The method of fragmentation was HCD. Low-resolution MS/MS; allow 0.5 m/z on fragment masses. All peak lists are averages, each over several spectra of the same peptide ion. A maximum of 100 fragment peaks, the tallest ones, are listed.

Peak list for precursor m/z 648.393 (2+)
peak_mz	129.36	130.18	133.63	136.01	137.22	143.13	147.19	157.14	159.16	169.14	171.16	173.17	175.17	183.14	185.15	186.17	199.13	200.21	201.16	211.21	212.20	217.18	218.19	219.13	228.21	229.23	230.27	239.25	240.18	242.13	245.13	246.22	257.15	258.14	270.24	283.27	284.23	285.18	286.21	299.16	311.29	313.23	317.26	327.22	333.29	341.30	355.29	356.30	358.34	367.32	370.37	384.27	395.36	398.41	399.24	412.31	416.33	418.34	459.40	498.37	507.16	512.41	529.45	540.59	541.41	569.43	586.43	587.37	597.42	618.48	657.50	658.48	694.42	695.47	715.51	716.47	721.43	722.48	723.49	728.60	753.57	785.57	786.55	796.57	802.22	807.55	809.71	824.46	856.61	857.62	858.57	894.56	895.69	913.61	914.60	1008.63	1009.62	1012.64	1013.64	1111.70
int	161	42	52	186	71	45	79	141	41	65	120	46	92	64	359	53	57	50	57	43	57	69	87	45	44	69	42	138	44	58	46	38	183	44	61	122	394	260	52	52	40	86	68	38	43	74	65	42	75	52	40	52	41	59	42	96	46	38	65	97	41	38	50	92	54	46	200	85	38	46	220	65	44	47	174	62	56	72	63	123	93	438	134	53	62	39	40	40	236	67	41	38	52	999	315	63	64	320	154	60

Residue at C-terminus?
Arginine (R).

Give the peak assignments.
y1 at 175.17 | y2 at 246.22 | y3 at 317.26 | y4 at 416.33 | y5 at 529.45 | y6 at 586.43 | y7 at 657.50 | y8 at 728.60 | y9 at 785.57 | y10 at 856.61 | y11 at 913.61 | y12 at 1012.64 | y13 at 1111.70 | b2 at 185.15 | b3 at 284.23 | y2-H2O at 228.21 | y2-NH3 at 229.23 | y5-NH3 at 512.41 | y6-NH3 at 569.43 | a4 at 355.29 | a5 at 412.31 | a2 or y1-H2O at 157.14 | y6 13C at 587.37 | y7 13C at 658.48 | y9 13C at 786.55 | y10 13C at 857.62 | y11 13C at 914.60 | y12 13C at 1013.64

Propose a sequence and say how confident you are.
* LAVVGAGAAGLVAAR, secure, 99%

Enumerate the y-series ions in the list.
y1, y2, y3, y4, y5, y6, y7, y8, y9, y10, y11, y12 and y13.

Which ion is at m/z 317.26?
m/z 317.26 is identified as y3, representing the last 3 residues (AAR), charge 1+.

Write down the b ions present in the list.
b2 and b3.